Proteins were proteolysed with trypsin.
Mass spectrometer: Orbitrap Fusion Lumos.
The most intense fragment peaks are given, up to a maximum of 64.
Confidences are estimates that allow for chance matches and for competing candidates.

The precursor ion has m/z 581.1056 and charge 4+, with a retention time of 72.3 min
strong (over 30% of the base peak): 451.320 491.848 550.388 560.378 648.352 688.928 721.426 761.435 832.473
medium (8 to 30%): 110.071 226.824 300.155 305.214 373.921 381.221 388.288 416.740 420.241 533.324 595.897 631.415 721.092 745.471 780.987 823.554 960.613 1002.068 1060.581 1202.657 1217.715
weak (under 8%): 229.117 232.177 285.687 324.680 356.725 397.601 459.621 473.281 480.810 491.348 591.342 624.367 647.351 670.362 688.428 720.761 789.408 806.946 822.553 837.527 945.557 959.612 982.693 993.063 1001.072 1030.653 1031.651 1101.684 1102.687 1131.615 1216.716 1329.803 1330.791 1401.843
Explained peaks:
* 110.07 = Imm-H
* 229.12 = internal ID
* 300.16 = internal DLA
* 305.21 = tag ion
* 373.92 = y4+++
* 397.60 = y5+++
* 420.24 = b1+
* 451.32 = y1+
* 459.62 = y7+++
* 491.85 = y3++
* 533.32 = b2+
* 550.39 = y2+
* 560.38 = y4++
* 591.34 = b11+++
* 595.90 = y5++
* 624.37 = b12+++
* 631.42 = y6++
* 648.35 = b3+
* 670.36 = b10++
* 688.93 = y7++
* 745.47 = y8++
* 761.44 = b4+
* 780.99 = y9++
* 832.47 = b5+
* 837.53 = y10++
* 945.56 = b6+
* 982.69 = y3+
* 1060.58 = b7+
* 1131.62 = b8+
* 1202.66 = b9+
Likeliest peptide: (tmtpro)-DIDLALDAAHK(tmtpro)VK(tmtpro)
Probability correct: 99%
Theoretical neutral mass: 2320.3936 Da
Intensity explained: 68%
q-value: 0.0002
Precursor neutral mass: 2320.393 Da
Order not fixed by the main ion series: none